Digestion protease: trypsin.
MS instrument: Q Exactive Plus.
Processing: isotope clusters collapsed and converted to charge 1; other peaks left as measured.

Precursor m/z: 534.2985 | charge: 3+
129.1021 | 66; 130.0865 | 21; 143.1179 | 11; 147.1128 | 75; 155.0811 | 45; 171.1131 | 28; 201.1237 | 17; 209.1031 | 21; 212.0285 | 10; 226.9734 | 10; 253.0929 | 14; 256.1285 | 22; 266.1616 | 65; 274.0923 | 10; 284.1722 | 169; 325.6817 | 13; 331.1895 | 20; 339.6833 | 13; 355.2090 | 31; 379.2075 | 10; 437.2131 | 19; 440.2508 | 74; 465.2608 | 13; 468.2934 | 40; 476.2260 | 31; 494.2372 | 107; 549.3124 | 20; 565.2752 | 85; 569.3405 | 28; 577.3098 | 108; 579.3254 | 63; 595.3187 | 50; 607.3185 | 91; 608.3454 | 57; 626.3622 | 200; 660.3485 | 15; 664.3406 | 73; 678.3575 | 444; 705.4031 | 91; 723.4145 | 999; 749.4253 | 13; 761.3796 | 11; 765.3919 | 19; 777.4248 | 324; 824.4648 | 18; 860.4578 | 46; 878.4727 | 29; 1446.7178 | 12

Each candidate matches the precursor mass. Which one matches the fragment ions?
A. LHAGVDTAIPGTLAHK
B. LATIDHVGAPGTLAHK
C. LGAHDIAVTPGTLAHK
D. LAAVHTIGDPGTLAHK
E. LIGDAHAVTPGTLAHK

Answer: C
Number of matched b and y ions: 10 for A, 8 for B, 16 for C, 8 for D and 13 for E.

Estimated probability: 99%
Annotation: y1-H2O at 129.1021; y1-NH3 at 130.0865; a2 at 143.1179; y1 at 147.1128; internal PG at 155.0811; b2 at 171.1131; internal VT at 201.1237; internal AH at 209.1031; internal HD at 253.0929; internal TPG at 256.1285; y2-H2O at 266.1616; y2 at 284.1722; b7^2 at 339.6833; y3 at 355.2090; b4 at 379.2075; internal AHDI at 437.2131; internal PGTLA at 440.2508; y4 at 468.2934; b5-H2O at 476.2260; b5 at 494.2372; y5 at 569.3405; internal PGTLAH at 577.3098; a6 at 579.3254; b6 at 607.3185; y6-H2O at 608.3454; y6 at 626.3622; b7-H2O at 660.3485; b7 at 678.3575; y7-H2O at 705.4031; y7 at 723.4145; a8 at 749.4253; b8 at 777.4248; y8 at 824.4648; b9-H2O at 860.4578; b9 at 878.4727